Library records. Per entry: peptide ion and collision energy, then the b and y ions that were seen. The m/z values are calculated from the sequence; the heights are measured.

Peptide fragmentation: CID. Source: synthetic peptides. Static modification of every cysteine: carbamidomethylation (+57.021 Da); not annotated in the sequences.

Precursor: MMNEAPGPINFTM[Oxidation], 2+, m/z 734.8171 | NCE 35
267.101 2 y2
377.131 2 b3
414.169 2 y3
506.174 14 b4
528.212 8 y4
577.211 44 b5
674.264 2 b6
795.371 3 y7
892.423 100 y8
941.422 11 b9
963.460 22 y9
1055.465 3 b10
1092.503 1 y10
1202.533 2 b11
1303.581 4 b12

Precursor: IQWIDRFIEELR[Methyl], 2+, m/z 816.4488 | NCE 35
242.150 4 b2
302.219 48 y2
428.229 7 b3
431.261 12 y3
480.259 7 b7++
488.782 72 y7++
536.801 5 b8++
541.313 4 b4
546.296 47 y8++
560.304 6 y4
601.322 2 b9++
602.838 3 y9++
656.340 7 b5
665.843 8 b10++
673.388 9 y5
695.878 8 y10++
722.385 5 b11++
759.907 25 y11++
820.456 3 y6
959.510 7 b7
976.557 16 y7
1072.594 12 b8
1091.584 4 y8
1201.636 44 b9
1204.668 4 y9
1330.679 100 b10
1390.748 4 y10
1443.763 34 b11

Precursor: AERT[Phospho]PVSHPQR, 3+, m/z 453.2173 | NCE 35
175.119 5 y1
179.098 2 b3++
200.619 2 y3++
201.087 5 b2
269.605 8 b4++
303.178 3 y2
312.664 11 y5++
318.131 3 b5++
357.188 6 b3
362.198 9 y6++
367.665 1 b6++
400.230 75 y3
411.181 100 b7++
479.711 9 b8++
501.232 3 y8++
528.237 2 b9++
537.289 17 y4
538.202 26 b4
579.282 5 y9++
592.266 6 b10++
624.321 14 y5
635.255 2 b5
723.390 2 y6
734.323 12 b6

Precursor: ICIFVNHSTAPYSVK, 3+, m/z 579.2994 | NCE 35
246.181 2 y2
274.122 14 b2
387.206 3 b3
442.726 1 b7++
486.242 2 b8++
536.766 1 b9++
552.278 3 y10++
593.329 4 y5
601.812 4 y11++
664.366 2 y6
675.346 28 y12++
731.888 100 y13++
765.414 2 y7
811.903 26 y14++
852.446 3 y8